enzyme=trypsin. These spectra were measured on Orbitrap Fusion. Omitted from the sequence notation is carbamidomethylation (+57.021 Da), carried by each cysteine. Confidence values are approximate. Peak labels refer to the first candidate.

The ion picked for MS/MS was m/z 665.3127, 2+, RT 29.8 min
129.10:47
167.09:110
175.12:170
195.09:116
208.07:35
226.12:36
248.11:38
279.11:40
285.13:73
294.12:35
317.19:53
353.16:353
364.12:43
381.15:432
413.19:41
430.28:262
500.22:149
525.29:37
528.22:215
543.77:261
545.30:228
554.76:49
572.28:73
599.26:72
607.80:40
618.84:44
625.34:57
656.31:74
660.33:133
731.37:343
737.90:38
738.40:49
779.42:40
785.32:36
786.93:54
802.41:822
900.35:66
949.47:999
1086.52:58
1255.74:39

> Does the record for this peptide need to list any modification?
The answer is no.

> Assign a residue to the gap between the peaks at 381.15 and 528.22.
Taking the difference yields 147.07, in agreement with phenylalanine (F), residue mass 147.07.

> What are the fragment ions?
m/z 167.09: GH-CO internal
m/z 175.12: y1
m/z 195.09: GH internal
m/z 285.13: HF internal
m/z 317.19: y3
m/z 353.16: a4
m/z 381.15: b4
m/z 413.19: AGHF internal
m/z 430.28: y4
m/z 500.22: a5
m/z 528.22: b5
m/z 543.77: y10 2+
m/z 545.30: y5
m/z 572.28: y11 2+
m/z 599.26: b6
m/z 607.80: y12 2+
m/z 656.31: prec-H2O 2+
m/z 660.33: y6
m/z 731.37: y7
m/z 785.32: b8
m/z 802.41: y8
m/z 900.35: b9
m/z 949.47: y9

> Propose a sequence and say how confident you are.
1) DAGHFAADDIAAR: 0.99